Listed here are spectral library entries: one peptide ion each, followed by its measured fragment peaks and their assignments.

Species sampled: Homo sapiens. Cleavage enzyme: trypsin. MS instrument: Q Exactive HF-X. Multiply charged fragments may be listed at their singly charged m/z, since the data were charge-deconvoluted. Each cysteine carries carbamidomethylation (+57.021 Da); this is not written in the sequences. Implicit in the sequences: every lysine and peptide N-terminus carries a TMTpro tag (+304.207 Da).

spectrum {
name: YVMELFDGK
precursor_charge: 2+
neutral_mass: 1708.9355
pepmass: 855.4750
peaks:
(110.072 8)
(120.081 10) imm F
(136.076 5) imm Y
(173.150 4)
(175.119 3)
(175.156 2)
(178.166 2)
(179.170 5)
(204.134 3)
(230.170 37)
(231.116 3) int VM
(232.177 9)
(233.180 14)
(248.194 4)
(261.090 4) int ME
(279.178 3)
(300.445 5)
(305.214 40) cleaved tag
(323.225 10)
(347.204 3)
(348.257 3)
(349.210 4)
(353.223 3)
(360.159 4) int VME
(374.175 3) int MEL
(388.288 5)
(440.283 37) a1+
(451.320 18) y1+
(467.276 2)
(468.278 100) b1+
(507.340 3)
(508.342 86) y2+
(539.352 13) a2+
(567.347 55) b2+
(615.319 3)
(623.369 25) y3+
(670.393 4) a3+
(698.387 37) b3+
(722.385 3)
(770.437 28) y4+
(799.435 11) a4+
(827.430 71) b4+
(883.521 20) y5+
(912.519 8) a5+
(940.514 32) b5+
(994.550 3) y6-H2O+
(1012.565 10) y6+
(1046.486 2)
(1059.587 5) a6+
(1087.582 11) b6+
(1143.605 17) y7+
(1202.610 27) b7+
(1242.672 9) y8+
(1259.632 3) b8+
(1277.645 2)
(1405.742 5)
(1477.769 3)
(1480.774 3)
(1530.793 3)
(1535.811 5)
(1548.806 34)
(1552.819 9)
(1553.822 28)
(1709.946 25) prec+
}
Assignment confidence: almost certain, 99%

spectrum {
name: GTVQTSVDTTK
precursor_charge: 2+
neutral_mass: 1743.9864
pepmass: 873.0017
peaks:
(110.072 3)
(138.055 3)
(173.150 4)
(175.119 9)
(179.170 3)
(210.604 10)
(230.171 27)
(232.177 7)
(233.180 10)
(290.184 3)
(305.214 22) cleaved tag
(323.225 4)
(361.221 3)
(362.236 14) b1+
(434.258 2) y5++
(435.290 6) a2+
(451.320 30) y1+
(463.284 23) b2+
(534.358 11) a3+
(544.343 5) b3-H2O+
(552.369 11) y2+
(562.353 21) b3+
(625.384 3)
(635.406 3) y3-H2O+
(653.416 33) y3+
(662.417 3) a4+
(690.411 26) b4+
(764.452 4)
(768.445 16) y4+
(791.460 11) b5+
(809.464 8)
(851.488 4)
(855.489 4)
(860.482 8) b6-H2O+
(864.498 5)
(867.514 8) y5+
(878.491 13) b6+
(950.565 3)
(954.546 7) y6+
(955.546 7) y6+ isotope
(959.543 3) b7-H2O+
(960.552 4)
(977.561 3) b7+
(978.565 5)
(1055.594 19) y7+
(1092.588 29) b8+
(1107.643 5)
(1166.645 4)
(1167.633 4)
(1183.654 9) y8+
(1194.636 4)
(1283.733 4)
(1295.685 3)
(1441.789 5)
(1513.830 3)
(1516.835 6)
(1526.845 3)
(1540.842 4)
(1566.850 12)
(1572.861 9)
(1584.864 62)
(1588.877 61)
(1681.957 6)
(1745.996 100)
}
Assignment confidence: almost certain, 99%

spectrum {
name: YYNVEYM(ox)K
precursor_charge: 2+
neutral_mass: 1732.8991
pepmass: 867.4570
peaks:
(110.072 17)
(136.076 8) imm Y
(138.055 7)
(173.150 8)
(175.120 16)
(179.170 10)
(230.171 72)
(232.178 17)
(233.180 22)
(276.217 21)
(305.215 81) cleaved tag
(323.226 25)
(348.258 21)
(376.252 21)
(376.289 16)
(388.290 33)
(440.284 53) a1+
(451.322 100) y1+
(468.280 97) b1+
(475.320 11)
(489.336 10)
(522.359 20)
(534.359 48) y2-CH4SO+
(548.374 33)
(598.354 10) y2+
(603.348 14) a2+
(623.407 20)
(631.343 39) b2+
(697.423 55) y3-CH4SO+
(717.386 13) a3+
(745.387 85) b3+
(761.417 12) y3+
(808.451 7)
(816.461 13) a4+
(817.464 14)
(826.468 16) y4-CH4SO+
(827.460 22)
(844.455 61) b4+
(890.456 11) y4+
(892.513 10)
(925.529 8) y5-CH4SO+
(926.529 10)
(946.496 8)
(973.499 40) b5+
(974.501 59)
(1039.566 14)
(1108.567 39) a6+
(1136.559 47) b6+
(1187.671 15)
(1203.643 13)
(1220.598 13)
(1366.693 9)
(1441.738 8)
(1492.743 8)
(1496.754 16)
(1509.777 92)
(1513.768 16)
(1514.795 52)
(1516.775 15)
(1574.762 12)
(1577.902 15)
(1578.778 25)
(1670.915 68)
(1734.901 21)
}
Assignment confidence: almost certain, 99%

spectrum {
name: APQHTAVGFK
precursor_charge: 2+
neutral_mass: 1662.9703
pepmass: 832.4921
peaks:
(110.072 16) imm H
(226.119 6) int PQ
(230.170 19)
(232.177 4)
(233.180 7)
(239.114 6) int HT
(304.230 4)
(305.214 23) cleaved tag
(310.151 3) int HTA
(335.183 3)
(348.257 35) a1+
(363.178 9) int PQH
(376.252 100) b1+
(388.288 4)
(395.167 5)
(402.247 3)
(409.220 5) int HTAV
(446.215 3)
(451.321 31) y1+
(464.226 6) int PQHT
(490.331 3)
(507.268 3)
(517.253 8)
(535.264 14) int PQHTA
(573.369 7) a3+
(598.390 12) y2+
(601.365 23) b3+
(606.335 3)
(616.321 6)
(634.332 15) int PQHTAV
(655.411 60) y3+
(691.352 5)
(710.428 11) a4+
(738.423 21) b4+
(754.480 26) y4+
(795.442 4)
(811.477 4) a5+
(821.461 5) b5-H2O+
(823.493 3) prec-H2O++
(825.517 31) y5+
(838.422 6)
(839.472 15) b5+
(854.456 3)
(892.496 7) b6-H2O+
(910.509 20) b6+
(926.565 29) y6+
(981.581 6) a7+
(1009.577 20) b7+
(1045.613 13) y7-H2O+
(1063.624 23) y7+
(1066.599 6) b8+
(1114.595 4)
(1127.597 10)
(1132.613 15)
(1173.671 3) y8-H2O+
(1185.673 4) a9+
(1213.669 5) b9+
(1270.725 10) y9-H2O+
(1288.735 37) y9+
(1484.829 7)
(1489.841 12)
(1502.845 31)
(1507.860 45)
(1663.983 34) prec+
}
Assignment confidence: almost certain, 99%